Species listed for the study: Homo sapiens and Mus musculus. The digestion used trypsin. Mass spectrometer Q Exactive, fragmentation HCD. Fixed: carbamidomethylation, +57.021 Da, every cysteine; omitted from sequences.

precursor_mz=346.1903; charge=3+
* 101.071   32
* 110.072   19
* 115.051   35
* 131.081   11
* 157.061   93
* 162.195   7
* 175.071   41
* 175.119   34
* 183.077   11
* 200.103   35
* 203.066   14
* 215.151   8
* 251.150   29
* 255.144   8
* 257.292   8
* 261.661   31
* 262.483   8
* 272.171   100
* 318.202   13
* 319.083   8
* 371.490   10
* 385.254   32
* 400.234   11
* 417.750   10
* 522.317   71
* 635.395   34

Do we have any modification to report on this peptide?
No, none.

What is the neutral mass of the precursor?
1035.549 Da, which is the difference m/z − 1.00728 multiplied by 3.

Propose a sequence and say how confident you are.
SDAQIHIPR - high, 99%

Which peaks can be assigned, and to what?
imm Q 101.071
imm H 110.072
a2 175.071
y1 175.119
internal AQ 200.103
b2 203.066
internal IH 251.150
y2-NH3 255.144
y4^2 261.661
y2 272.171
y5^2 318.202
y3 385.254
y7^2 417.750
y4 522.317
y5 635.395

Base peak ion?
The ion y2 accounts for m/z 272.171: the last 2 residues (PR), charge 1+.

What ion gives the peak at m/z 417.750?
What appears at m/z 417.750 is y7^2, namely the last 7 residues (AQIHIPR), charge 2+.

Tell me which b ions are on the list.
b2.